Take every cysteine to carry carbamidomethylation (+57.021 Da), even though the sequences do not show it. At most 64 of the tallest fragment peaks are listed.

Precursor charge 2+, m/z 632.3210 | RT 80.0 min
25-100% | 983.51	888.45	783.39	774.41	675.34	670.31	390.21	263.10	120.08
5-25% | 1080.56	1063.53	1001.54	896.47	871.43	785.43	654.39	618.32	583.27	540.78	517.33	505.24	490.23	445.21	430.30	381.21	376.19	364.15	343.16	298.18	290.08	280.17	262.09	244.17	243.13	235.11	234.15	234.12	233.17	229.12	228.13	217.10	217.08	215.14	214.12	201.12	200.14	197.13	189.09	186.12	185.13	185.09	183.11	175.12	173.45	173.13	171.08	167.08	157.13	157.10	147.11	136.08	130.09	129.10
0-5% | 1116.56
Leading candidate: FDLNVGIDNTR (tentative, 50%) or FDLNVGLDNTR (tentative, 50%)
The sequence fits with Ile and with Leu.
Precursor neutral mass: 1262.627 Da
Fragment ions (top candidate):
675.34  y6
120.08  imm. F
774.41  y7
390.21  y3
263.10  b2
888.45  y8
129.10  internal VG-CO
235.11  a2
201.12  internal DL-CO
505.24  y4
228.13  internal LN
157.10  internal VG
175.12  y1
1001.54  y9
618.32  y5
871.43  y8-NH3
186.12  internal NV-CO
343.16  internal DLN
490.23  b4
376.19  b3
229.12  internal DL
214.12  internal NV
200.14  internal LN-CO
1116.56  y10
Probably co-isolated: IAPSILSSDFSK/2 at m/z 632.84, with y1 147.11, b2 185.13, y2 234.15, y3 381.21, y5 583.27, y6 670.31, y7 783.39, y8 896.47, y9 983.51, y10 1080.56

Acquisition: Sample from Fusobacterium nucleatum subsp. nucleatum ATCC 23726. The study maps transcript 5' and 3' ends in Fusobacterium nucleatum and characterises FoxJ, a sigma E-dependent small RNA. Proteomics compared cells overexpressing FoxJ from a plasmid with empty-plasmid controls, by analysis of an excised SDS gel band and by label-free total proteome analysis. Recorded for this sample: strain: ATCC 23726; material: cells; genome: NZ_CP028109.1. The protein sample was treated with trypsin for digestion. Mass spectrometer: Orbitrap Fusion. Fragmentation method: HCD.